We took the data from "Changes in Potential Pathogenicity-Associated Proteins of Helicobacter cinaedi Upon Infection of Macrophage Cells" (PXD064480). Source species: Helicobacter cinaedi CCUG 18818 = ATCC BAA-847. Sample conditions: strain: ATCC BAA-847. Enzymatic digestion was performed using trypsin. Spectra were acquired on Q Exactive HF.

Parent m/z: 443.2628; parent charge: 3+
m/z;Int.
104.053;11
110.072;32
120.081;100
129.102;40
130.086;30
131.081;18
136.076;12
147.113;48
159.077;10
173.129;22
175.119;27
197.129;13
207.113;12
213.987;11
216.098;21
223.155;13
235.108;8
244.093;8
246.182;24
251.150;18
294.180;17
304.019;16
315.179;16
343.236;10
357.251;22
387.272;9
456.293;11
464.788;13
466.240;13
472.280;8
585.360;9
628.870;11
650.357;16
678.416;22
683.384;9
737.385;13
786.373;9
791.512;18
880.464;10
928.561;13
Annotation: 147.113: y1+ +K, 246.182: y2+ +V, 678.416: y6+, 791.512: y7+ +I, 928.561: y8+ +H, 464.788: y8++, 585.360: y10++ +QL, 628.870: y11++ +S, 159.077: b2+ +AS, 650.357: b6+, 129.102: y1-H2O+, 130.086: y1-NH3+, 131.081: a2+, 216.098: int(SQ), 223.155: int(LH-CO), 251.150: int(LH), 466.240: int(SQLH), 110.072: imm H, 120.081: imm F
Candidate sequences:
1. ASQLHIATFIVK (confidence 99%)
Modifications: none
Theoretical neutral mass: 1326.7660 Da
Precursor mass error: +0.5 ppm
Matched intensity: 63%
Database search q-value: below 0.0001
Source protein: Type III restriction enzyme, res subunit (HCBAA847_2192, A0AAI8MKW2)
Protein positions: 676-687
Species: Helicobacter cinaedi
Observed mass: 1326.767 Da